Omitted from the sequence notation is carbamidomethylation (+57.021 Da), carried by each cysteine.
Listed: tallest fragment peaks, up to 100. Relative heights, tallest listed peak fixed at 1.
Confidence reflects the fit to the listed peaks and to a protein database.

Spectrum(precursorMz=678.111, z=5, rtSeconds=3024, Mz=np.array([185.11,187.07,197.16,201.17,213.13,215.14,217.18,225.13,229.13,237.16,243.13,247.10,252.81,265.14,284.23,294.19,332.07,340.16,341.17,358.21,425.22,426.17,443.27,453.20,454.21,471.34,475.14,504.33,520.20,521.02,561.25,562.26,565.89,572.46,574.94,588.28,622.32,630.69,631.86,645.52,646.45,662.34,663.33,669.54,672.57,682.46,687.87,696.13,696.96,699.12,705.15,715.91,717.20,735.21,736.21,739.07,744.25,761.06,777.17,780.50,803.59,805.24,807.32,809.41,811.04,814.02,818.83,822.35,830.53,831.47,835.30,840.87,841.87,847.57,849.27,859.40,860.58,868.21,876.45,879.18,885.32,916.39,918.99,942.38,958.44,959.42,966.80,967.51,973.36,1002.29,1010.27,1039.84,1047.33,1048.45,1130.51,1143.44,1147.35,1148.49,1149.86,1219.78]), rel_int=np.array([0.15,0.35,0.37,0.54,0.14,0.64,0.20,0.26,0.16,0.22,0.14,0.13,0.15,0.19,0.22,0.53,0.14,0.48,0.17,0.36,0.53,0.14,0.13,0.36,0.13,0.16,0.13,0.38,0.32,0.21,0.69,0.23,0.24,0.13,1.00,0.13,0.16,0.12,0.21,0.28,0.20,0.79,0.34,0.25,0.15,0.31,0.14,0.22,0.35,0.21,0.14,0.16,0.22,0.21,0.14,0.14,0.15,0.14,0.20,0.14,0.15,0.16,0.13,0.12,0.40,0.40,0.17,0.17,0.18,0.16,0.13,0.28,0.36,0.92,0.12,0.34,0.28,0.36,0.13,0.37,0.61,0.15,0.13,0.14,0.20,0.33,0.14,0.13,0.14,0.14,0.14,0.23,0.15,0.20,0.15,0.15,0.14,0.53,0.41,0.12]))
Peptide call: ELDIYTLTSESDSHHEHPFPGDGCTGPIFK - 99%
Modifications: only the fixed ones; Backbone bonds with an ion: 10 of 29; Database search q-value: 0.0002; Precursor neutral mass: 3385.519 Da; Order not fixed by the main ion series: E1-L2, I4-T8, S9-H17, P18-F19, P20-G23, P27-I28, F29-K30
Peak labels:
215.14	a2
225.13	b2-18
243.13	b2
252.81	y4^2
294.19	y2
358.21	b3
453.20	b4-18
454.21	b4-18 M+1
504.33	y4
561.25	y5
562.26	y5 M+1
574.94	y11^2
662.34	y6
663.33	y6 M+1
696.96	y13^2
822.35	y7
1130.51	y11-18
1148.49	y11
1219.78	y22^2

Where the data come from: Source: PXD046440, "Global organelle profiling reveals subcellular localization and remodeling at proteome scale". The study's record names Homo sapiens and Human coronavirus OC43. Sample details: strain: HEK293; material: cells. enzyme=trypsin. The fragmentation method was HCD, and the measurements were made on Orbitrap Fusion Lumos. Expect fragment mass errors of up to 0.5 m/z.